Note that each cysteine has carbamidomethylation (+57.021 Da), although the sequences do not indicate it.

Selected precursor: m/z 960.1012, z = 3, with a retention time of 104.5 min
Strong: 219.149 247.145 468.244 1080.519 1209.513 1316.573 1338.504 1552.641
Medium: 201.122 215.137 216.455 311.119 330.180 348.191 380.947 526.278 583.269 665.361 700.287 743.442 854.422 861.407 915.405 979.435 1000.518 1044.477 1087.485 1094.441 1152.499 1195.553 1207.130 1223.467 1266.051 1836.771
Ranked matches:
1) FVTLDESEQGYREEDPEASIDSYAK (strong)
Modified residues: none
Molecular formula: C124H184N30O49
Theoretical neutral mass: 2877.2828 Da
Intensity explained: 72%
Bonds covered: 11 of 24
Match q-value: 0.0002
Taxon: Mus musculus
Measured neutral mass: 2877.282 Da
Cleavage: one end was not made by the enzyme
Peak assignments:
201.122	y2-NH3
215.137	int(TL)
219.149	a2
247.145	b2
330.180	b3-H2O
348.191	b3
468.244	y4
583.269	y5
854.422	y8
915.405	y16²⁺
979.435	y17²⁺
1080.519	y10
1087.485	y19²⁺
1195.553	y11
1209.513	y21²⁺
1266.051	y22²⁺
1316.573	y23²⁺

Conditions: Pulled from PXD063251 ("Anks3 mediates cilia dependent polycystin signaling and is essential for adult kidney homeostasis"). Sample source (organism): Mus musculus. Anti-Anks3 immunoprecipitation with Protein G magnetic beads; SDS-PAGE, 75 kDa band excised, in-gel reduction, alkylation and trypsin digestion; nanoACQUITY C18 nanoLC, Orbitrap HCD MS/MS, label-free quantitation, triplicate injections. The proteins underwent trypsin digestion. Instrument: Q Exactive Plus.